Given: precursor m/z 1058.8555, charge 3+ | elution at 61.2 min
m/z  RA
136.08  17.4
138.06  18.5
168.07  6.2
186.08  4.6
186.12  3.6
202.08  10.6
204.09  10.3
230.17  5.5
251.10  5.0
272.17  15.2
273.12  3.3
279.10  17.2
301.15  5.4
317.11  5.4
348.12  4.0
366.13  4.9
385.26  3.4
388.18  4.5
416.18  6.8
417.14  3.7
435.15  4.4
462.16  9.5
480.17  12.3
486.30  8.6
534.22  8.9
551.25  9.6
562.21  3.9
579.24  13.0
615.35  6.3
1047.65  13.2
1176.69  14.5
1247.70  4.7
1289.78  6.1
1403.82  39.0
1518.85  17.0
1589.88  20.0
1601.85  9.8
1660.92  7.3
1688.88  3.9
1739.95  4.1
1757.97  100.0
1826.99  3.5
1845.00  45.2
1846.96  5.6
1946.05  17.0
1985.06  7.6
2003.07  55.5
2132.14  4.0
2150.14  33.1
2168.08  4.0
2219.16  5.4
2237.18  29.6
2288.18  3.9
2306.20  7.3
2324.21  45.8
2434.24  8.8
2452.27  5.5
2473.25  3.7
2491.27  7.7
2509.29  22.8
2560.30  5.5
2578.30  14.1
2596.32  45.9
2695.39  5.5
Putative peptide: YDSNVSGQSSFGTSPAADNIEK[TMTpro]ETLPR (99%)
Elemental formula: C129[13C]7H213N35[15N]2O50 | Precursor mass error: +0.3 ppm | Explained intensity: 88% | Bond coverage: 24 of 26 | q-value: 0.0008 | Source protein: OCIA domain-containing protein 1 (Ociad1, Q5XIG4) | Protein positions: 134-160 | Neutral mass: 3173.545 Da | Order not fixed by the main ion series: Y1-D2, P26-R27
Ion assignments: 136.08 imm. Y, 202.08 internal SN, 251.10 a2, 272.17 y2, 273.12 internal SGQ, 279.10 b2, 301.15 internal SNV, 317.11 internal DSN, 348.12 b3-18, 366.13 b3, 385.26 y3, 388.18 internal SNVS, 416.18 internal DSNV, 462.16 b4-18, 480.17 b4, 486.30 y4, 551.25 a5, 562.21 b5-17, 579.24 b5, 615.35 y5, 1047.65 y6, 1176.69 y7, 1289.78 y8, 1403.82 y9, 1518.85 y10, 1589.88 y11, 1660.92 y12, 1739.95 y13-18, 1757.97 y13, 1826.99 y14-18, 1845.00 y14, 1946.05 y15, 1985.06 y16-18, 2003.07 y16, 2132.14 y17-18, 2150.14 y17, 2219.16 y18-18, 2237.18 y18, 2306.20 y19-18, 2324.21 y19, 2434.24 y20-18, 2452.27 y20, 2491.27 y21-18, 2509.29 y21, 2578.30 y22-18, 2596.32 y22, 2695.39 y23

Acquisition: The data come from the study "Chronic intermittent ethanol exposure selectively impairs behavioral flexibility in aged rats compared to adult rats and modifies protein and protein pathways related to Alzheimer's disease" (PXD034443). Sample source (organism): Rattus norvegicus. Sample conditions: material: hippocampus; time: young adult (8 weeks old at start); tmt mix: ethanol gavage and water gavage rats; fraction: 10. Cleaved with trypsin. Note that the instrument was Q Exactive HF.